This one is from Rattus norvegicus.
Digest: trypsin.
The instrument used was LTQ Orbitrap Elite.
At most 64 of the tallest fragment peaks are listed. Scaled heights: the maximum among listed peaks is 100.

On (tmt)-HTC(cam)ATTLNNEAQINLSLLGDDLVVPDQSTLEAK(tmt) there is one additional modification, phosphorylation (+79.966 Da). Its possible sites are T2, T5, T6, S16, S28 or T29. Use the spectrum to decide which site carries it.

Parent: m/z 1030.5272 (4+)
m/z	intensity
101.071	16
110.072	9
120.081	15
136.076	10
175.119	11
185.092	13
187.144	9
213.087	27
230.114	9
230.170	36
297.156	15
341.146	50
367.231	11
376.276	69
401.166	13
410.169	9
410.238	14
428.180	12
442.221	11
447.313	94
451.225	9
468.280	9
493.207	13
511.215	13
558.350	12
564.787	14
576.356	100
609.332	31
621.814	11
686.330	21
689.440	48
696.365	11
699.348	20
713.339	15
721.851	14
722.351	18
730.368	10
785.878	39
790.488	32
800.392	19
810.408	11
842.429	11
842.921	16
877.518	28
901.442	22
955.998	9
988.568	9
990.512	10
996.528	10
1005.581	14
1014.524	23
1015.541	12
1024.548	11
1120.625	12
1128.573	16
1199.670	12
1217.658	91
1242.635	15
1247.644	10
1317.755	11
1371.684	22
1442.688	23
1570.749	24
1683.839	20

Modified at S16: (tmt)-HTC(cam)ATTLNNEAQINLS(ph)LLGDDLVVPDQSTLEAK(tmt). Judged by b12(2+) at 785.878, b7 at 1014.524 and b12 at 1570.749, the fit is to S16 and not to T6. b12(2+) at 785.878, b7 at 1014.524 and b12 at 1570.749 will fit S16 but will not fit T5. S16, not S28, is consistent with y9(2+) at 609.332, y6 at 877.518 and y9 at 1217.658.

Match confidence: 99%
Fragment matches:
y1: 376.276
y2: 447.313
y3: 576.356
y4: 689.440
y5: 790.488
y6: 877.518
y7: 1005.581
y9: 1217.658
y9(2+): 609.332
b1: 367.231
b2: 468.280
b4: 699.348
b5: 800.392
b6: 901.442
b6(2+): 451.225
b7: 1014.524
b8: 1128.573
b8(2+): 564.787
b9(2+): 621.814
b10(2+): 686.330
b11: 1442.688
b11(2+): 721.851
b12: 1570.749
b12(2+): 785.878
b13: 1683.839
b13(2+): 842.429
y3-18: 558.350
b6-18(2+): 442.221
b11-17(2+): 713.339
internal-PD-28: 185.092
internal-PD: 213.087
internal-PDQ: 341.146
internal-LGDD: 401.166
internal-PDQS: 428.180
imm Q: 101.071
imm H: 110.072
intact tag: 230.170
b11(2+)+i: 722.351